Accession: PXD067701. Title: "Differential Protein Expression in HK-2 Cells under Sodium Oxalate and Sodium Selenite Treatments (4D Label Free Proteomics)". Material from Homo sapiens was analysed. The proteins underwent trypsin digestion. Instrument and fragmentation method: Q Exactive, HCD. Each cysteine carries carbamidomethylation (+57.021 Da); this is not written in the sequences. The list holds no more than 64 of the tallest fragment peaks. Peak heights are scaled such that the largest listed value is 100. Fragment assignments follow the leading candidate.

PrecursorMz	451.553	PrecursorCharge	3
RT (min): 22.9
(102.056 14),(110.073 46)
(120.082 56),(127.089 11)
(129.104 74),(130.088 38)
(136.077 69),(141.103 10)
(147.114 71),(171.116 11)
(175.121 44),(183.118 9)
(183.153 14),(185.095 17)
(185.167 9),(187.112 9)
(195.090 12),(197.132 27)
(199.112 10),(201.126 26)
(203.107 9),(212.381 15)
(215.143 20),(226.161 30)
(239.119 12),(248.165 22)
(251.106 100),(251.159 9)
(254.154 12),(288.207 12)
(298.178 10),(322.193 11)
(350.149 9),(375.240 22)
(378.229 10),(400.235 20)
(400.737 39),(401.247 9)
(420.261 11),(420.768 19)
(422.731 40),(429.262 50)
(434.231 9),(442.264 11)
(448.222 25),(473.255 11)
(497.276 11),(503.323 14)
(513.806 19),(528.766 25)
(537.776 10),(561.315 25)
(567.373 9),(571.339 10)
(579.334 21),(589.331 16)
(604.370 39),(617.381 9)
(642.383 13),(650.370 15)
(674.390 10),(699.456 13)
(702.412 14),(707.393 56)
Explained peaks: [(175.121, "y1"), (288.207, "y2"), (375.240, "y3"), (579.334, "y5"), (650.370, "y6"), (707.393, "y7"), (422.731, "y8²⁺"), (473.255, "y9²⁺"), (537.776, "y10²⁺"), (251.106, "a2"), (102.056, "E immonium"), (110.073, "H immonium"), (120.082, "F immonium"), (136.077, "Y immonium")]
Assignment: DYETHGAGFSIR
Confidence in the match: 0.99
Monoisotopic mass: 1351.6157 Da | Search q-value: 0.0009 | Protein: Neuropilin-1 (NRP1, O14786) | Location: 126-137 | Observed mass: 1351.637 Da | Peptide ends: one end was not made by the enzyme | Residues whose order the peaks leave open: D1-Y2, G8-F9